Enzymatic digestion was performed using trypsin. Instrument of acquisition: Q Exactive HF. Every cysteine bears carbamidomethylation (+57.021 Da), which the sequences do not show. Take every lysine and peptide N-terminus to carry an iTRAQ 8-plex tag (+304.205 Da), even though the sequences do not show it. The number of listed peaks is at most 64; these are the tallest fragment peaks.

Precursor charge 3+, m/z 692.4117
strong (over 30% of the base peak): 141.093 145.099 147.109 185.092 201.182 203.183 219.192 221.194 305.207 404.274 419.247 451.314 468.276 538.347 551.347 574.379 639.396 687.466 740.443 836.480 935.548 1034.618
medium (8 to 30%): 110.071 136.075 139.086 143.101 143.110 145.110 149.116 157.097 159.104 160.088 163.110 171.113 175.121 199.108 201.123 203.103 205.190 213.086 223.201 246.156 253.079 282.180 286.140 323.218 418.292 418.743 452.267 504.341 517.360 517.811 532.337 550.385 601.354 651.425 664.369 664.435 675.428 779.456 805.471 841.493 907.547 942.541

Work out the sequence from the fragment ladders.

With a charge of 3+, the precursor at m/z 692.4117 amounts to 2074.213 Da as a neutral molecule.

y ladder from the C-terminus, baseline water + proton = 19.018:
y1 451.314: +432.296 = K(+304.21)
y2 538.347: +87.033 = S
y3 639.396: +101.049 = T
y4 740.443: +101.047 = T
y5 841.493: +101.050 = T
y6 942.541: +101.048 = T
Remaining mass between the last y ion and MH+: 1132.68 = an unread stretch

Stepping through the b ions from the N-terminus, beginning from a proton (1.007):
b2 551.347: +550.340 = a gap, perhaps F + V, after taking off the terminal +304.21
b3 664.435: +113.088 = L/I
b4 779.456: +115.021 = D
b5 836.480: +57.024 = G
b6 935.548: +99.068 = V
b7 1034.618: +99.070 = V

b 1034.618 plus y 942.541 differs from the neutral mass plus two protons by 99.07 = V

Sequence with mass gaps: [550.340]LDGVVVTTTTSK. I and L are not distinguished.

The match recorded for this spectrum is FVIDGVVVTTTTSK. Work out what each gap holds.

(+304.21)-FV weighs 550.342, for the gap of 550.340.
Calculated mass 2074.214 Da; observed 2074.213 Da.

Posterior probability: 99%
Assignments: [(935.548, "b6"), (451.314, "y1"), (836.480, "b5"), (1034.618, "b7"), (538.347, "y2"), (639.396, "y3"), (551.347, "b2"), (740.443, "y4"), (841.493, "y5"), (942.541, "y6"), (779.456, "b4"), (907.547, "a6"), (286.140, "internal-IDG"), (664.435, "b3")]